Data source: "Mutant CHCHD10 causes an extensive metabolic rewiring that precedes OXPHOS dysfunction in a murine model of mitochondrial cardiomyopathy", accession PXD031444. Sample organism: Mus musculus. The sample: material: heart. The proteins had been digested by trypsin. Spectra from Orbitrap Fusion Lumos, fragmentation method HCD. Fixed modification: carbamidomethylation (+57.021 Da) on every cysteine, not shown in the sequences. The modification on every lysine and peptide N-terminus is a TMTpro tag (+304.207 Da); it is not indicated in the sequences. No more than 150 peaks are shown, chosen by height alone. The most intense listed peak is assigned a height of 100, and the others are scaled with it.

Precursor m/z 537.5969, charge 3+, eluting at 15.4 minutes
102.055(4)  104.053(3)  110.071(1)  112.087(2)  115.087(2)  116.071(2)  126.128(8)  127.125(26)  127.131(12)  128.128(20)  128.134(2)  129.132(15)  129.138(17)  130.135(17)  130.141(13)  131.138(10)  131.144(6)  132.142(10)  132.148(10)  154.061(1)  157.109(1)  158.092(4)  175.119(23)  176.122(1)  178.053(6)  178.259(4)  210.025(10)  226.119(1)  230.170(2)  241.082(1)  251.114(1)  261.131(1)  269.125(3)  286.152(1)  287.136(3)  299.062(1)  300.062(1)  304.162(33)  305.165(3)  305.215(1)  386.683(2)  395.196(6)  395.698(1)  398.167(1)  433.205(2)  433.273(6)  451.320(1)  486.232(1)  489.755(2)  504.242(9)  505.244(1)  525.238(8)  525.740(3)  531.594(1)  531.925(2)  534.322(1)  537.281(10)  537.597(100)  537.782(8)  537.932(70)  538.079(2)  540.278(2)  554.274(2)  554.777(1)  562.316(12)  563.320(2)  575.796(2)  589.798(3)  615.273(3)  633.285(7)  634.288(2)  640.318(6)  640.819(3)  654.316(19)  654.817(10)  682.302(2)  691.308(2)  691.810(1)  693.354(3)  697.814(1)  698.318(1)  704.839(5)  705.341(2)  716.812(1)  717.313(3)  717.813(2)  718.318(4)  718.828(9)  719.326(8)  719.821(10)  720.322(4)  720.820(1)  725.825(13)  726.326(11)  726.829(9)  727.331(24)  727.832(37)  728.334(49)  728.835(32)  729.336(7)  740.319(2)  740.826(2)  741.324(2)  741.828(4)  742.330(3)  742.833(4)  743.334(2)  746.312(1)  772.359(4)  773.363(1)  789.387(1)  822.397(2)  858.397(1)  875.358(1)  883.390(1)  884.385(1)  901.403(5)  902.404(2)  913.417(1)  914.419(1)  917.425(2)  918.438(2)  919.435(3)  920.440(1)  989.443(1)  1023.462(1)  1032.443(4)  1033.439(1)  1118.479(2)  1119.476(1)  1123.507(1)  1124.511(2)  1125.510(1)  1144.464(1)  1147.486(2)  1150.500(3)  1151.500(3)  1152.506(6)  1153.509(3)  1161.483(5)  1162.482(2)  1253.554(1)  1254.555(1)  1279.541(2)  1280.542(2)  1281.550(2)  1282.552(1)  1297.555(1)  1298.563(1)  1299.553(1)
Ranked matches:
  QEMEREAEER, probability 99%
Elemental formula: C58[13C]7H108N18[15N]2O25S | Theoretical neutral mass: 1609.7691 Da | Error: -0.1 ppm | Share of listed intensity explained: 59% | Cleavages seen: 9 of 9 | Protein's organism: Mus musculus
Fragment matches: immonium E (102.055) | immonium M (104.053) | immonium R-17 (112.087) | reporter (126.128) | reporter (127.125) | reporter (127.131) | reporter (128.128) | reporter (128.134) | reporter (129.132) | reporter (129.138) | reporter (130.135) | reporter (130.141) | reporter (131.138) | reporter (131.144) | reporter (132.142) | reporter (132.148) | y1-18 (157.109) | y1-17 (158.092) | y1 (175.119) | y1 13C (176.122) | y2-18 (286.152) | y2-17 (287.136) | y2 (304.162) | y2 13C (305.165) | whole tag (305.215) | y6-17^2 (386.683) | y6^2 (395.196) | y6^2 13C (395.698) | y3 (433.205) | b1 (433.273) | y4-18 (486.232) | b5^2 (489.755) | y4 (504.242) | y4 13C (505.244) | y8^2 (525.238) | y8^2 13C (525.740) | precursor-18^3 (531.594) | precursor-17^3 (531.925) | a2 (534.322) | precursor^3 (537.597) | precursor^3 13C (537.932) | b6^2 (554.274) | b6^2 13C (554.777) | b2 (562.316) | b2 13C (563.320) | b7^2 (589.798) | y5-18 (615.273) | y5 (633.285) | y5 13C (634.288) | b8^2 (654.316) | b8^2 13C (654.817) | b3 (693.354) | y6-17 (772.359) | y6-17 13C (773.363) | y6 (789.387) | b4 (822.397) | y7-17 (901.403) | y7-17 13C (902.404) | y8-17 (1032.443) | y8-17 13C (1033.439) | y9-17 (1161.483) | y9-17 13C (1162.482)